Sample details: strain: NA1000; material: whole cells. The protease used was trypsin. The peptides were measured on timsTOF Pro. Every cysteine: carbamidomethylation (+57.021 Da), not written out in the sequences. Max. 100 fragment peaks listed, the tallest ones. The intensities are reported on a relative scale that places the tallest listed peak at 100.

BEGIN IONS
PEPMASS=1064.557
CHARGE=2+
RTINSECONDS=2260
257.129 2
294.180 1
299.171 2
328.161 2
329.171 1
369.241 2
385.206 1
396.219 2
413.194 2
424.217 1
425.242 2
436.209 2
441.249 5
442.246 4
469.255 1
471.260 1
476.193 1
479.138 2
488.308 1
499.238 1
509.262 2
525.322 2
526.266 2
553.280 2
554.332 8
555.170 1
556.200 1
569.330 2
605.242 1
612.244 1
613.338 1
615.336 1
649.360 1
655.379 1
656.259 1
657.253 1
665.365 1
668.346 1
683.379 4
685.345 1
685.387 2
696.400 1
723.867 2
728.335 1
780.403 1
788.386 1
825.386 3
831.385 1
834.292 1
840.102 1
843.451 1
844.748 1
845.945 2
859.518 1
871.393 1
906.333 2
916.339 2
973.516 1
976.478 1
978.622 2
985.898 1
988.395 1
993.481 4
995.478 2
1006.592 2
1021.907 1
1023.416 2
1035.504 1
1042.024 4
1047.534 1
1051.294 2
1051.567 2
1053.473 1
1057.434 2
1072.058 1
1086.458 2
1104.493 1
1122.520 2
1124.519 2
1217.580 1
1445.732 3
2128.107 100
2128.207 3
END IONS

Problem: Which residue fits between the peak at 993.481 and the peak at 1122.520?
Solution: Measured gap 129.039 versus residue mass 129.043: a match to glutamate (E).

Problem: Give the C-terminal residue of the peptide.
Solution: Glycine, symbol G.

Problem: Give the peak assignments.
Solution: b3 = 299.171; b5-NH3 = 424.217; b5 = 441.249; y4 = 469.255; y5 = 526.266; b6 = 554.332; a7 = 655.379; b7-H2O = 665.365; b7 = 683.379; y7 = 728.335; y8 = 825.386; y10 = 993.481; b10 = 1006.592; y11-H2O = 1104.493; y11 = 1122.520; y12-H2O = 1217.580; y14 = 1445.732; parent = 2128.107

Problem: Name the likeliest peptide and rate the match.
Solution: AINAALEPLLEPAPSDGHQKG (0.99)